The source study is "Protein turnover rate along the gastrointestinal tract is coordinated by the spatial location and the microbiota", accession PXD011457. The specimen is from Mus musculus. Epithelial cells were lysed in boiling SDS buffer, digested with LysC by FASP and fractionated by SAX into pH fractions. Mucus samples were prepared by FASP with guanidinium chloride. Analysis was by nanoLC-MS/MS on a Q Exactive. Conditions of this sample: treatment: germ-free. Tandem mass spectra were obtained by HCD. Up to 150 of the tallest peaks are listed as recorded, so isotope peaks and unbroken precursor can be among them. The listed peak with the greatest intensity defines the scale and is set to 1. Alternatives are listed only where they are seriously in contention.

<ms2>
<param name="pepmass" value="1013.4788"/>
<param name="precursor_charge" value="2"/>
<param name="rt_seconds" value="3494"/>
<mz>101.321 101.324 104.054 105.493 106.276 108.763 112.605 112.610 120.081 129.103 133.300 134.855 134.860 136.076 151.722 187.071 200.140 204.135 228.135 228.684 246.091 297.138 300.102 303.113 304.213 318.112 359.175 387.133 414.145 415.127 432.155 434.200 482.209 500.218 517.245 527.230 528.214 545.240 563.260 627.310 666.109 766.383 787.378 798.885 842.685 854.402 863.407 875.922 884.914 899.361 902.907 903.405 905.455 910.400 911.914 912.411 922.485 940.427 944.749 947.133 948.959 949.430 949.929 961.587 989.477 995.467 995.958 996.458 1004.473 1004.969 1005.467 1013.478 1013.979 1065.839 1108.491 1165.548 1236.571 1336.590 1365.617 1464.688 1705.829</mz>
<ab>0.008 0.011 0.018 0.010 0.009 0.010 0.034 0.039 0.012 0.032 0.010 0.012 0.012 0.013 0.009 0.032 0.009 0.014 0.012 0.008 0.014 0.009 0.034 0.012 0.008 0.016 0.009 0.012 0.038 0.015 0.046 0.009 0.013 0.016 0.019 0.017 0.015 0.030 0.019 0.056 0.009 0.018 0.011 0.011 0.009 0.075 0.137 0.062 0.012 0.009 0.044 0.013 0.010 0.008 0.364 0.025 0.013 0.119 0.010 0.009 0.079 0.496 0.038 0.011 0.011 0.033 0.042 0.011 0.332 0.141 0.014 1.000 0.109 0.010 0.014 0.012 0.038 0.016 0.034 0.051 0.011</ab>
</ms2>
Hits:
1. EGMNIVEAMERFGSRN[Deamidated]GK	very high, 99%
Modifications: deamidation on N16
Error: +1.1 ppm
Intensity explained: 69%
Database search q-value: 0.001
Organism: Mus musculus
Observed mass: 2024.943 Da
Order taken from the database: V6-E7, A8-E10, F12-R15
Annotation:
- precursor++, 1013.478
- b16++, 911.914
- precursor-H2O++, 1004.473
- precursor-H2O++ isotope, 1004.969
- b17++, 940.427
- precursor++ isotope, 1013.979
- y17++, 948.959
- b15++, 854.402
- y11++, 627.310
- b4+, 432.155
- b16-H2O++, 902.907
- y11-NH3+, 1236.571
- b4-H2O+, 414.145
- y12-NH3+, 1365.617
- b3-H2O+, 300.102
- y1-H2O+, 129.103
- b2+, 187.071
- b5+, 545.240
- b16++ isotope, 912.411
- a5+, 517.245
- imm M, 104.054
- y7+, 766.383
- b5-H2O+, 527.230
- b3+, 318.112
- b5-NH3+, 528.214
- b4-NH3+, 415.127
- precursor-H2O++ 2nd isotope, 1005.467
- internal-MN, 246.091
- y2+, 204.135
- b16-H2O++ isotope, 903.405
- y8+, 922.485
- y10-NH3+, 1165.548
- internal-NI, 228.135
- internal-GMN, 303.113
- imm F, 120.081
- y8-NH3+, 905.455
- internal-MNI, 359.175
- internal-NI-CO, 200.140